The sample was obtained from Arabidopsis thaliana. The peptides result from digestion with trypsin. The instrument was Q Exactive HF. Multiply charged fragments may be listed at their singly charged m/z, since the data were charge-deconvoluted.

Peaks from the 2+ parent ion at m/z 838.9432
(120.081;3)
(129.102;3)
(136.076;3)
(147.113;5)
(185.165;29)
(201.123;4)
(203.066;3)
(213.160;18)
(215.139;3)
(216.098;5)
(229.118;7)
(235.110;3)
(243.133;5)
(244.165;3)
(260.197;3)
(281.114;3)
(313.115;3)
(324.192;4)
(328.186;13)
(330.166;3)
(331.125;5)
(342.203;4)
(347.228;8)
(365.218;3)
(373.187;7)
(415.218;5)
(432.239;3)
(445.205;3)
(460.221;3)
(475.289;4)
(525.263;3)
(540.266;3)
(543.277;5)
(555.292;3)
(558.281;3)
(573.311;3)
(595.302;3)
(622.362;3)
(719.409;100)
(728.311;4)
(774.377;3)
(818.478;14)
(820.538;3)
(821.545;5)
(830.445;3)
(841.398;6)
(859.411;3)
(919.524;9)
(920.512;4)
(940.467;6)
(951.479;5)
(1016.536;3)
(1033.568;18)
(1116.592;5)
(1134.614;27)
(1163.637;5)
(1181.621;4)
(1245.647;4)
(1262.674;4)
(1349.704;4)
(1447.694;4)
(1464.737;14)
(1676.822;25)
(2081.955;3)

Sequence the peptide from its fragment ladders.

For the precursor at m/z 838.9432 in charge state 2+, the neutral mass is 1675.872 Da.

From a start of water plus a proton (19.018), the y ions read from the C-terminal end:
y1 147.113: +128.095 = K
y2 260.197: +113.084 = L/I
y3 347.228: +87.031 = S
y4 475.289: +128.061 = Q
y6 719.409: +244.120 = a gap (could be F + P, or L/I + M, in either order)
y7 818.478: +99.069 = V
y8 919.524: +101.046 = T
y9 1033.568: +114.044 = N
y10 1134.614: +101.046 = T
y11 1262.674: +128.060 = Q
y12 1349.704: +87.030 = S
y13 1464.737: +115.033 = D
Last y ion to whole peptide (MH+): 212.14 = a gap (could be L/I + V, in either order)

Take a proton (1.007) as the start and read the b series from the N-terminus:
b2 213.160: +212.153 = a gap (could be L/I + V, in either order)
b3 328.186: +115.026 = D
b4 415.218: +87.032 = S
b5 543.277: +128.059 = Q
b(n) 859.411: +316.134 = a gap (could be C(+57.02) + R, in either order)

Together the steps give <212.153>DSQTNTV<244.120>QSLK, with each open stretch written as its mass. Read L as L or I.

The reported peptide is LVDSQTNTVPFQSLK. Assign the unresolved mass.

212.153: LV, 212.152 by calculation
244.120: PF, 244.121 by calculation
The whole peptide comes to 1675.878 Da, against 1675.872 measured.

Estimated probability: 99%
Ions assigned: 120.081 imm. F, 129.102 y1-H2O, 147.113 y1, 185.165 a2, 201.123 internal TV, 203.066 internal DS, 213.160 b2, 216.098 internal SQ, 260.197 y2, 313.115 internal DSQ-H2O, 328.186 b3, 331.125 internal DSQ, 347.228 y3, 373.187 internal PFQ, 415.218 b4, 445.205 internal QTNT, 460.221 internal PFQS, 475.289 y4, 525.263 b5-H2O, 543.277 b5, 719.409 y6, 818.478 y7, 841.398 b8-H2O, 859.411 b8, 919.524 y8, 940.467 b9-H2O, 1016.536 y9-NH3, 1033.568 y9, 1134.614 y10, 1245.647 y11-NH3, 1262.674 y11, 1349.704 y12, 1447.694 y13-NH3, 1464.737 y13